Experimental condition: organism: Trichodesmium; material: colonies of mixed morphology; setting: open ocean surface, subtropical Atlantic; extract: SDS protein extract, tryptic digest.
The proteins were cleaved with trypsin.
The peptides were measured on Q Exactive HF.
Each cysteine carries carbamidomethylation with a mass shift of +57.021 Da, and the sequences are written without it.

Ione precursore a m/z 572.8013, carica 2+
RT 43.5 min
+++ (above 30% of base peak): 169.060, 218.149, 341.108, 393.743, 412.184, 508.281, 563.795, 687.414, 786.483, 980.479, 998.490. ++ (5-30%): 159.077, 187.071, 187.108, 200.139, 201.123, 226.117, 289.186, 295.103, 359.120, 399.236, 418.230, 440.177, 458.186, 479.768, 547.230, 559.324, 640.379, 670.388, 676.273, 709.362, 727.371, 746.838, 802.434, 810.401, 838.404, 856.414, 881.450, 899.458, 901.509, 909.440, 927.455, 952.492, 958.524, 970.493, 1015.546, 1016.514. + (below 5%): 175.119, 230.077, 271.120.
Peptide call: EGGDVIREAAK (confidence 0.99)
PTMs: none
Chemical formula: C47H81N15O18
Theoretical neutral mass: 1143.5884 Da
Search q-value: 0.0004
Neutral mass: 1143.588 Da
Order taken from the database: I6-R7
Ions assigned:
mz,ion
159.08,a2
169.06,b2-H2O
187.07,b2
200.14,y2-H2O
201.12,y2-NH3
218.15,y2
230.08,internal GGD
289.19,y3
341.11,b4-H2O
359.12,b4
393.74,y7(2+)
399.24,internal IRE
418.23,y4
440.18,b5-H2O
458.19,b5
479.77,y9(2+)
508.28,y10(2+)
563.80,precursor-H2O(2+)
670.39,y6-NH3
687.41,y6
709.36,b7-H2O
727.37,b7
786.48,y7
838.40,b8-H2O
856.41,b8
899.46,a9
901.51,y8
909.44,b9-H2O
927.46,b9
958.52,y9
970.49,a10
980.48,b10-H2O
998.49,b10
1015.55,y10